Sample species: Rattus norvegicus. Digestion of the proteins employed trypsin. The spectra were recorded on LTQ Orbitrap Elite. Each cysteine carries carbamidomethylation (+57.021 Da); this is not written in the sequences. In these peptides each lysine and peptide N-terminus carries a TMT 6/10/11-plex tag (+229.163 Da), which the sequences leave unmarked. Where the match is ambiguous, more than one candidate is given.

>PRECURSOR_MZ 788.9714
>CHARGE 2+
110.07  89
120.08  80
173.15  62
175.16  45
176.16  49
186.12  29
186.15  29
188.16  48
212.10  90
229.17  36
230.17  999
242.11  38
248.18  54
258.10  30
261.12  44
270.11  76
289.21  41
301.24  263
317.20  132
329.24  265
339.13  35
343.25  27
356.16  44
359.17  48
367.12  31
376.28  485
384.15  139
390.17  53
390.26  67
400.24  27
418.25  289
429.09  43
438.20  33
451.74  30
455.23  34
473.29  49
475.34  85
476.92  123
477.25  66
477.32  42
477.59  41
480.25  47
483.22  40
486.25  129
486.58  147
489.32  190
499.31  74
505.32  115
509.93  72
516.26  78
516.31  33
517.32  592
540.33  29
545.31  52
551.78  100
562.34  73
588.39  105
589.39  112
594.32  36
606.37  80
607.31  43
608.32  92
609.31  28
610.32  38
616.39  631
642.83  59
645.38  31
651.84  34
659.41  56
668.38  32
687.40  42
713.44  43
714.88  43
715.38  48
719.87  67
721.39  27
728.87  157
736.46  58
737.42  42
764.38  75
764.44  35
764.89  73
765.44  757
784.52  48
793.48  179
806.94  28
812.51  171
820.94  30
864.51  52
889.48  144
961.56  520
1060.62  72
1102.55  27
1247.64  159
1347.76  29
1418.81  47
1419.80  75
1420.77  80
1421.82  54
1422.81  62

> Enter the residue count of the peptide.
A total of 10 residues.

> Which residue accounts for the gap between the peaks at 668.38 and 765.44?
Observed 97.06, residue mass 97.05, matched to proline (P).

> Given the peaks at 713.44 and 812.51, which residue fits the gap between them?
It works out to 99.07, which fits valine (V) (residue mass 99.07).

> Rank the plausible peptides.
STVVPVPYEK
Assignment confidence: firm

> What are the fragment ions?
230.17: intact tag | 765.44: y4 | 616.39: b4 | 517.32: b3 | 961.56: y6 | 376.28: y1 | 418.25: b2 | 489.32: a3 | 812.51: b6 | 317.20: b1 | 505.32: y2 | 588.39: a4 | 499.31: b3-18 | 1060.62: y7 | 390.26: a2 | 390.17: int PYE | 864.51: y5 | 784.52: a6 | 261.12: int PY | 713.44: b5 | 289.21: a1 | 668.38: y3 | 400.24: b2-18

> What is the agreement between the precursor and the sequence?
Error in ppm: +0.3 (calculated m/z 788.9712).

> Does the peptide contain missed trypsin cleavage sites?
Zero.

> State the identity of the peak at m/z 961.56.
The peak at m/z 961.56 comes from y6, that is, the last 6 residues (PVPYEK), charge 1+.

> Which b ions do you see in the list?
b1, b2, b3, b4, b5 and b6.